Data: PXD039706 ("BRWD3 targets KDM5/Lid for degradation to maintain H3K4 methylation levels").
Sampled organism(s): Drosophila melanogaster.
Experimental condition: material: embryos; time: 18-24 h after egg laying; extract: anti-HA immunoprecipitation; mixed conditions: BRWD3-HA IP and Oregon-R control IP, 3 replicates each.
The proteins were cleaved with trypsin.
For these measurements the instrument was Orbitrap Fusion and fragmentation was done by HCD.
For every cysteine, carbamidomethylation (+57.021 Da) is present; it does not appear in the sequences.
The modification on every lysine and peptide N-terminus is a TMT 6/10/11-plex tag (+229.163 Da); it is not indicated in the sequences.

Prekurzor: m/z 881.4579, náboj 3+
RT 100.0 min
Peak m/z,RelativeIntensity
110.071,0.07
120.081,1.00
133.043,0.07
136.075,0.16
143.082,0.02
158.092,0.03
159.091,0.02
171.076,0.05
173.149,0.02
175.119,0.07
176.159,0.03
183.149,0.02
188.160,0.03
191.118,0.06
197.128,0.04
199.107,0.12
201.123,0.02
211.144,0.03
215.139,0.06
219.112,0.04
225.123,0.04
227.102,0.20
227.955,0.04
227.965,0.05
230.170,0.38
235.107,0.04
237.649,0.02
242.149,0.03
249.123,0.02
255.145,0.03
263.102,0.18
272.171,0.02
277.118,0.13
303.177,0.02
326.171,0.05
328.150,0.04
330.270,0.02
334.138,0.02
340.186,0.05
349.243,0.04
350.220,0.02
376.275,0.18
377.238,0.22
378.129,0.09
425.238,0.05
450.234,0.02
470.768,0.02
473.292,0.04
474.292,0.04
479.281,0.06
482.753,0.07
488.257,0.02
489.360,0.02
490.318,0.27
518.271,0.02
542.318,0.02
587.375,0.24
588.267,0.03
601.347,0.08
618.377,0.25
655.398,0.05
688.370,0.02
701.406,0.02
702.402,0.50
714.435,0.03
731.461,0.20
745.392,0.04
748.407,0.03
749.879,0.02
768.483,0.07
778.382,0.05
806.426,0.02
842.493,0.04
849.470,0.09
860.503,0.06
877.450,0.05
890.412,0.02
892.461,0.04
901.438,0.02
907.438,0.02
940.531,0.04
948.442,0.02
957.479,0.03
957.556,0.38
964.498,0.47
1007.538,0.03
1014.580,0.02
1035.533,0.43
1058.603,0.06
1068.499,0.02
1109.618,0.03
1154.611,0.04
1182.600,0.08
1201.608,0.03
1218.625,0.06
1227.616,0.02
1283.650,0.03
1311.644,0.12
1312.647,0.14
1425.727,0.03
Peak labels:
  376.275 y1 +K
  490.318 y2 +N
  618.377 y3 +Q
  731.461 y4 +L
  860.503 y5 +E
  957.556 y6 +P
  479.281 y6++
  1058.603 y7 +T
  1218.625 y8 +C
  377.238 b1 +F
  474.292 b2 +P
  587.375 b3 +I
  702.402 b4 +D
  849.470 b5 +F
  964.498 b6 +D
  1035.533 b7 +A
  1182.600 b8 +F
  1311.644 b9 +E
  473.292 y2-NH3
  601.347 y3-NH3
  714.435 y4-NH3
  842.493 y5-H2O
  940.531 y6-NH3
  470.768 y6-NH3++
  1201.608 y8-NH3
  349.243 a1
  1007.538 a7
  1154.611 a8
  1283.650 a9
  183.149 int. PI-CO
  191.118 int. AF-CO
  199.107 int. TP
  211.144 int. PI
  219.112 int. AF
  227.102 int. PE
  235.107 int. DF-CO
  242.149 int. LQ
  249.123 int. FE-CO
  263.102 int. DF
  277.118 int. FE
  326.171 int. PID
  328.150 int. TPE
  334.138 int. FDA
  340.186 int. PEL
  378.129 int. DFD
  588.267 int. PIDFD
  120.081 imm(F)
  133.043 imm(C(cam))
  230.170 whole tag
  1312.647 b9 13C
ID: FPIDFDAFELCTPELQNK
Posterior probability: 99%
Modified residues: only the fixed ones
Elemental formula: C116[13C]8H186N24[15N]2O35S
Calculated monoisotopic mass: 2641.3504 Da
Explained intensity: 80%
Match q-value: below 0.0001
Protein's organism: Drosophila melanogaster
Observed mass: 2641.352 Da
Stretches of unproven order: none